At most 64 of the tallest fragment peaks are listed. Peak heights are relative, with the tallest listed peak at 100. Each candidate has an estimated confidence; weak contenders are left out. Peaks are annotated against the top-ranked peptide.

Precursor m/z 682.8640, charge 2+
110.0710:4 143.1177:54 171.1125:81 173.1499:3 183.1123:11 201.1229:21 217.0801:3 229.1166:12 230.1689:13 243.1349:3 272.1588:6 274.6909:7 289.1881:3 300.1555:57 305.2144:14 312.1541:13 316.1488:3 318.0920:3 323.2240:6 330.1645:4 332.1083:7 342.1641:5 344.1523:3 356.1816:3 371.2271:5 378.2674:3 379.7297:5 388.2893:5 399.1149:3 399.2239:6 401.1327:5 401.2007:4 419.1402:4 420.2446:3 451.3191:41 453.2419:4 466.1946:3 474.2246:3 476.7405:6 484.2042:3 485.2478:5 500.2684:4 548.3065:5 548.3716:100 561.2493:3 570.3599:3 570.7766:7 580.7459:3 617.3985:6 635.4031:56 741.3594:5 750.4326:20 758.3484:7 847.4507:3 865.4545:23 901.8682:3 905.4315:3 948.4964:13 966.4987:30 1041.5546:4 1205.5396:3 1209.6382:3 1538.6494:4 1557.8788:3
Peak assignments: {"y1 +K(+304.21)": 451.3191, "y2 +P": 548.3716, "y3 +S": 635.4031, "y4 +D": 750.4326, "y5 +D": 865.4545, "y6 +T": 966.4987, "b2 +GL": 171.1125, "b3 +E": 300.1555, "b4 +V": 399.2239, "b5 +T": 500.2684, "y3-18": 617.3985, "y5-18": 847.4507, "y6-18": 948.4964, "a2": 143.1177, "a3": 272.1588, "a4": 371.2271, "int. VT-18": 183.1123, "int. VT": 201.1229, "int. TD": 217.0801, "int. EV": 229.1166, "int. LE": 243.1349, "int. EVT-18": 312.1541, "int. VTD": 316.1488, "int. DDS": 318.0920, "int. EVT": 330.1645, "int. TDD": 332.1083, "int. TDDS": 419.1402, "intact tag": 305.2144}
Candidate peptides:
1. GLEVTDDSPK(+304.21) (confidence 99%)
Theoretical neutral mass: 1363.7156 Da | Error: -1.6 ppm | Protein's organism: Homo sapiens | Measured neutral mass: 1363.713 Da

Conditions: Species sampled: Homo sapiens. Conditions of this sample: run type: fraction series; material: spinal cord tissue; extract: high-pH reversed-phase peptide fraction; fraction: 24. The protease used was trypsin. Mass spectrometer Orbitrap Astral, fragmentation HCD.